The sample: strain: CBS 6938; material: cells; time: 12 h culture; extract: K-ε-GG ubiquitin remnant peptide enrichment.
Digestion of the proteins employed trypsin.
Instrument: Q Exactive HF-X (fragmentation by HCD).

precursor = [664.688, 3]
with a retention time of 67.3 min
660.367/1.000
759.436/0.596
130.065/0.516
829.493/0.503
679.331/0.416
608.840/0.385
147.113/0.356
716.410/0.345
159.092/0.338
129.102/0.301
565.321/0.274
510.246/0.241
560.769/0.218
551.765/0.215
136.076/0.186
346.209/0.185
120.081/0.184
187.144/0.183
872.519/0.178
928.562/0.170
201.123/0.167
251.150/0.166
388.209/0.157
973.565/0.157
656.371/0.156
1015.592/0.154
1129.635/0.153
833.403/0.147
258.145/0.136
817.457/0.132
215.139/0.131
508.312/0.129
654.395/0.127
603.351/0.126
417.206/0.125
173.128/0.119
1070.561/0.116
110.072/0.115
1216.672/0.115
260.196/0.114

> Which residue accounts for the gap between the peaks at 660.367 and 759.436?
That is a gap of 99.069, so it matches valine (V) (residue mass 99.068).

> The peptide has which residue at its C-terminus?
That is lysine (K).

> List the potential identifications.
LHHYQPGWTLVGSGLAQK (99%)

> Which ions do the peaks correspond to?
660.37 (y7), 759.44 (y8), 679.33 (b5), 608.84 (y12++), 147.11 (y1), 159.09 (W immonium), 129.10 (y1-H2O), 510.25 (b8++), 560.77 (b9++), 551.77 (b9-H2O++), 136.08 (Y immonium), 346.21 (y3), 187.14 (internal TL-CO), 872.52 (y9), 251.15 (b2), 388.21 (b3), 973.57 (y10), 833.40 (b7), 258.15 (y2-NH3), 215.14 (internal TL), 603.35 (y6), 417.21 (b7++), 110.07 (H immonium), 1216.67 (y12)
Probable second peptide in the scan: LSNSVLHATFLK (2+, m/z 665.38): 201.12 (b2), 260.20 (y2), 508.31 (y4), 716.41 (y6), 829.49 (y7), 928.56 (y8), 1015.59 (y9), 1070.56 (b10), 1129.64 (y10)